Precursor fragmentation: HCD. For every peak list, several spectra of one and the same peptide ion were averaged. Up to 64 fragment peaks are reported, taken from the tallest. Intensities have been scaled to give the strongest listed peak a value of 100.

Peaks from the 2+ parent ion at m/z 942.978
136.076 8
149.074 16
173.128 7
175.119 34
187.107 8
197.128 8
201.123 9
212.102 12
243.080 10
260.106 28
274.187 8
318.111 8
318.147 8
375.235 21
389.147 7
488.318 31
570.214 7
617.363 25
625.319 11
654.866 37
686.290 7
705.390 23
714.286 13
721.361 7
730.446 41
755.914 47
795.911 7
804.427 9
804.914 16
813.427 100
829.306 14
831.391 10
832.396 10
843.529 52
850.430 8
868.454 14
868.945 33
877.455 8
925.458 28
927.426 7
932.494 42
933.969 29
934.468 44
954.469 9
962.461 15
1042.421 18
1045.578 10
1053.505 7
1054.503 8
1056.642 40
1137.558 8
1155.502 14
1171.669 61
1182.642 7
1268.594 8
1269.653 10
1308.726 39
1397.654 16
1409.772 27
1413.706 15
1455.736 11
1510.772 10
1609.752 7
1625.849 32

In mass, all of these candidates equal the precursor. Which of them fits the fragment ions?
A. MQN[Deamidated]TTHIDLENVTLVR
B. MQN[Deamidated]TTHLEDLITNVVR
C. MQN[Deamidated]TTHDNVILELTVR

C

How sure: very strong
Ions assigned:
y1 175.119
y2 274.187
y3 375.235
y4 488.318
y5 617.363
y6 730.446
y7 843.529
y9 1056.642
y10 1171.669
y11 1308.726
y11++ 654.866
y12 1409.772
y12++ 705.390
y13++ 755.914
y14 1625.849
y14++ 813.427
y15++ 877.455
b2 260.106
b6 714.286
b7 829.306
b9 1042.421
b10 1155.502
b11 1268.594
y14-H2O++ 804.427
y14-NH3++ 804.914
y15-H2O++ 868.454
y15-NH3++ 868.945
b2-NH3 243.080
a6 686.290
precursor-H2O++ 933.969
precursor-NH3++ 934.468
internal-TV-CO 173.128
internal-TV 201.123